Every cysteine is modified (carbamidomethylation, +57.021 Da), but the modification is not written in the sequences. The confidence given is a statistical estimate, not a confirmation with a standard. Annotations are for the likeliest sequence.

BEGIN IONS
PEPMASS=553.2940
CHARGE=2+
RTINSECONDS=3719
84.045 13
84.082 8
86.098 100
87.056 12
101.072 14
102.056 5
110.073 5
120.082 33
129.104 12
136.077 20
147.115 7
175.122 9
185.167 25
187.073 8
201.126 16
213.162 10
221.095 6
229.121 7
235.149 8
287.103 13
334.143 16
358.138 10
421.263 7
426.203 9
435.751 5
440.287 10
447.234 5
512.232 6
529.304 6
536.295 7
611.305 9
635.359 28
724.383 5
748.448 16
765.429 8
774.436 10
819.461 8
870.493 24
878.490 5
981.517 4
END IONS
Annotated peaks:
* 86.098 = imm. L/I
* 120.082 = imm. F
* 635.359 = y5
* 185.167 = internal IV-CO
* 748.448 = y6
* 287.103 = b3
* 87.056 = imm. N
* 358.138 = b4
* 213.162 = internal IV
* 175.122 = y1
* 421.263 = y3
* 536.295 = y4
Best candidate: DGNAIVDFVR
Estimated probability: 99%
Chemical formula: C48H76N14O16; Matched intensity: 51%; Bond coverage: 6 of 9; Measured neutral mass: 1104.573 Da; Order taken from the database: D1-N3, F8-V9

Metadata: The sample was prepared from Homo sapiens. The sample: strain: HK-2; material: cells; treatment: sodium oxalate. The digest was prepared with trypsin. Mass spectrometer Q Exactive, fragmentation HCD.